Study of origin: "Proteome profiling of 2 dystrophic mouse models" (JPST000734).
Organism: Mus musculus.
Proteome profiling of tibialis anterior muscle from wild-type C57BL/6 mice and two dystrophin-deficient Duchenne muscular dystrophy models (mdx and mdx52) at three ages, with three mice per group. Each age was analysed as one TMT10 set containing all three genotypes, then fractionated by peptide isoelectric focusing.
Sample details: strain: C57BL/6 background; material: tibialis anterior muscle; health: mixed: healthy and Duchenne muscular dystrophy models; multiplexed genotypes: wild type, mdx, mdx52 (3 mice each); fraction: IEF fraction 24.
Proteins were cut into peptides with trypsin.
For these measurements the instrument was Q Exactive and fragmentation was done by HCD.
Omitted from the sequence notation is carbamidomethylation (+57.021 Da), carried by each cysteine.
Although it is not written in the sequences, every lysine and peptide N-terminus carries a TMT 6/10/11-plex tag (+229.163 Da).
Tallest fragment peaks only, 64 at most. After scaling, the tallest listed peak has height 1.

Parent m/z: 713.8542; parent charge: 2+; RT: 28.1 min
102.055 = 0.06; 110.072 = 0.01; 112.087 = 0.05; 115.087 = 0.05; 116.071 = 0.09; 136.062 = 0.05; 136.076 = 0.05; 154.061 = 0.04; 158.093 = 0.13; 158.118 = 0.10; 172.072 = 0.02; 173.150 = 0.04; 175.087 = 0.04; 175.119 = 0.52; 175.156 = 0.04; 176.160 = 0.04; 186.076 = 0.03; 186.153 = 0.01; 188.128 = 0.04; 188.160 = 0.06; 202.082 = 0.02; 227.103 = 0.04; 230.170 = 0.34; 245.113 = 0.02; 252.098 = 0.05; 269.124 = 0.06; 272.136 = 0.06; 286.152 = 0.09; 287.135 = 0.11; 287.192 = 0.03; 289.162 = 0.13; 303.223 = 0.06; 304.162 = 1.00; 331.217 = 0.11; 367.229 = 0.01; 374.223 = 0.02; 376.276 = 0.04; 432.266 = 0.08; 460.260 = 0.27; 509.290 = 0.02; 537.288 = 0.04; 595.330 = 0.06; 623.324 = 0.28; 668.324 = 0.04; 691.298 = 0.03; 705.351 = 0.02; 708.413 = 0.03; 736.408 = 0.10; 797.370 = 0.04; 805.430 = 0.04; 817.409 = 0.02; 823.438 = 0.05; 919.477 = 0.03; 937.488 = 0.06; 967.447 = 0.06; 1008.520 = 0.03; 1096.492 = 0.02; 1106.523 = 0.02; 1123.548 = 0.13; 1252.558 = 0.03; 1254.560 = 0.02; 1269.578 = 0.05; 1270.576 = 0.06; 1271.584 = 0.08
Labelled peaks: 175.12 y1 +R, 304.16 y2 +E, 691.30 y6, 967.45 y8 +YL, 1096.49 y9 +E, 331.22 b1 +T, 460.26 b2 +E, 623.32 b3 +Y, 736.41 b4 +L, 823.44 b5 +S, 937.49 b6 +N, 1008.52 b7 +A, 1123.55 b8 +D, 158.09 y1-NH3, 286.15 y2-H2O, 287.14 y2-NH3, 805.43 b5-H2O, 919.48 b6-H2O, 1106.52 b8-NH3, 303.22 a1, 432.27 a2, 595.33 a3, 708.41 a4, 202.08 int SN, 102.06 Imm-E, 112.09 Imm-R-NH3, 136.08 Imm-Y, 230.17 tag ion
Rank 1: TEYLSNADER (prob. 99%)
Mods: only the fixed ones
Chemical formula: C57[13C]4H96N15[15N]O23
Monoisotopic mass: 1425.6939 Da
Mass error: -0.0 ppm
Intensity explained: 72%
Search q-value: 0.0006
Source protein: Cytoplasmic dynein 1 heavy chain 1 (Dync1h1, Q9JHU4)
Position in protein: 3548-3557